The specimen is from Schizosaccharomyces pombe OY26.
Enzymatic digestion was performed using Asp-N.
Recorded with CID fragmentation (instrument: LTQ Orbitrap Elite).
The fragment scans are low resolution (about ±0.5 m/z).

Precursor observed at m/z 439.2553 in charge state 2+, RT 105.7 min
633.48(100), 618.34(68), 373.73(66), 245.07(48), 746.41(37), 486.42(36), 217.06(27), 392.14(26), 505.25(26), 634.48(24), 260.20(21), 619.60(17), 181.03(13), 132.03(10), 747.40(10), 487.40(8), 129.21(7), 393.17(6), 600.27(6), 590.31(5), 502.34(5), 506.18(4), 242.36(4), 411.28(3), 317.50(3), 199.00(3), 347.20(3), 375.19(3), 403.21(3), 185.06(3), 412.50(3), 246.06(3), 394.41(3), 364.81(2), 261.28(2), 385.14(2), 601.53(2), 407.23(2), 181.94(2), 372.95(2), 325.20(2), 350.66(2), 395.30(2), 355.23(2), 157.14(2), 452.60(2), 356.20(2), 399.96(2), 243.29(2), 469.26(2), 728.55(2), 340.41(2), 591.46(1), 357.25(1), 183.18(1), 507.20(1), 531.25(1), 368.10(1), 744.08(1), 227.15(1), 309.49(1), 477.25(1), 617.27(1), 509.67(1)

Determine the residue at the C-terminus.
L/I, that is, leucine or isoleucine.

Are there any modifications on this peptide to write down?
The answer is no.

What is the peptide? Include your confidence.
DEFLLKL, confident

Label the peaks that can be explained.
y5 (633.48), b5 (618.34), b6^2 (373.73), b2 (245.07), b6 (746.41), y4 (486.42), a2 (217.06), b3 (392.14), b4 (505.25), y5 iso1 (634.48), y2 (260.20), y1 (132.03), b6 iso1 (747.40), y4 iso1 (487.40), b3 iso1 (393.17), b5-H2O (600.27), a5 (590.31), b4 iso1 (506.18)

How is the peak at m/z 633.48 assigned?
m/z 633.48, ion y5, the last 5 residues (FLLKL), charge 1+.

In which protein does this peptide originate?
Enolase 1-1 (eno101, P40370), residues 91 to 97.